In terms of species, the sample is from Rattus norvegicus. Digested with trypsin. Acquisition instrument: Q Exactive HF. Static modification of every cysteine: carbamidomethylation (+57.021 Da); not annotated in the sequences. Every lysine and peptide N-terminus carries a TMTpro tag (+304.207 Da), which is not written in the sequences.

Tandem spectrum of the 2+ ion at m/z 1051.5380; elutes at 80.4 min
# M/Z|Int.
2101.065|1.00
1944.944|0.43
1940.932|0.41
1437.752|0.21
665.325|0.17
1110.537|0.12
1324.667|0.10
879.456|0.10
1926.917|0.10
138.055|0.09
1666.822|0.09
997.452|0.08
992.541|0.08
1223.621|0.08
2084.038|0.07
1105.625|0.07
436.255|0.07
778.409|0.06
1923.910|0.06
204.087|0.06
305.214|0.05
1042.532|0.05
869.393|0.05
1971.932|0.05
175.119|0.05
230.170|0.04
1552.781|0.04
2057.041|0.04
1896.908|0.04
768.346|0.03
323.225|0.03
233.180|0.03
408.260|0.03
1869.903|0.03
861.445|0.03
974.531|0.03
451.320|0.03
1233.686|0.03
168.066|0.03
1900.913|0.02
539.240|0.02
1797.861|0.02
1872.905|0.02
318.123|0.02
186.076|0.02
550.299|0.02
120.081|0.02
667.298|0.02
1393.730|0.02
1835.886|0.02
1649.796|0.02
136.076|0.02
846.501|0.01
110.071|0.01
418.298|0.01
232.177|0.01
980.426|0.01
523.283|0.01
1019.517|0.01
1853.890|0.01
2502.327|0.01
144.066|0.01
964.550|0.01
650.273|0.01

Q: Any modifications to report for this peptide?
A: No, none to report.

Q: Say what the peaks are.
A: 175.119 = y1 +R, 539.240 = y4 +GFC, 667.298 = y5 +Q, 768.346 = y6 +T, 869.393 = y7 +T, 997.452 = y8 +Q, 1110.537 = y9 +I, 1223.621 = y10 +I, 1324.667 = y11 +T, 1437.752 = y12 +L, 1552.781 = y13 +D, 1666.822 = y14 +N, 436.255 = b1 +M, 550.299 = b2 +N, 665.325 = b3 +D, 778.409 = b4 +L, 879.456 = b5 +T, 992.541 = b6 +I, 1105.625 = b7 +I, 1233.686 = b8 +Q, 318.123 = y2-NH3, 650.273 = y5-NH3, 980.426 = y8-NH3, 1649.796 = y14-NH3, 861.445 = b5-H2O, 974.531 = b6-H2O, 408.260 = a1, 964.550 = a6, 1042.532 = precursor-H2O++, 120.081 = F immonium, 305.214 = whole tag

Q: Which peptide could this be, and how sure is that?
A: MNDLTIIQTTQGFCR (firm, 99%)